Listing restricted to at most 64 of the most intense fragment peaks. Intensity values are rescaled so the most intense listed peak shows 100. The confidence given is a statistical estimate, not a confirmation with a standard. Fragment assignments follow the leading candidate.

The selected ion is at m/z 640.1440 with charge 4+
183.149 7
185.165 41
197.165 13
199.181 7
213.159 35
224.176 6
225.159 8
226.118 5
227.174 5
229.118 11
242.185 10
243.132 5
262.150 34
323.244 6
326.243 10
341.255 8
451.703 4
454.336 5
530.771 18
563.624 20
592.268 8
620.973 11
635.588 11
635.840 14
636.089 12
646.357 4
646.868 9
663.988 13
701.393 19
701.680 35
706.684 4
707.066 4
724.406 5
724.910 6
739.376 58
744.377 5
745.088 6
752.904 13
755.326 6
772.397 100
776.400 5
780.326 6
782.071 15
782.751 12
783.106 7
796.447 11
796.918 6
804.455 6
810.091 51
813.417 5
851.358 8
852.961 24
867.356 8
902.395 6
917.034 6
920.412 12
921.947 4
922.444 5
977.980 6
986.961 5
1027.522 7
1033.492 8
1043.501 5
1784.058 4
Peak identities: 701.393 (y7), 917.034 (y19(2+)), 213.159 (b2), 326.243 (b3), 185.165 (a2)
Possible peptides: {"VLLLTGKPKPAGVLGAVNKPLSATGR": 0.60}
Measured neutral mass: 2556.547 Da

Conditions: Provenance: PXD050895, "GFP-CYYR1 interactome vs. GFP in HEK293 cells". Derived from Homo sapiens. GFP-Trap pull-down from transfected HEK293 lysates, on-bead trypsin/LysC digestion, C18 StageTip desalting; nanoLC (50 cm C18, 91 min gradient) on Q Exactive HF-X, data-dependent top-20 HCD, label-free quantification. Sample conditions: strain: HEK293; material: cell lysate; extract: GFP-Trap affinity pull-down. Protease: trypsin. Data were collected with HCD fragmentation on Q Exactive HF-X.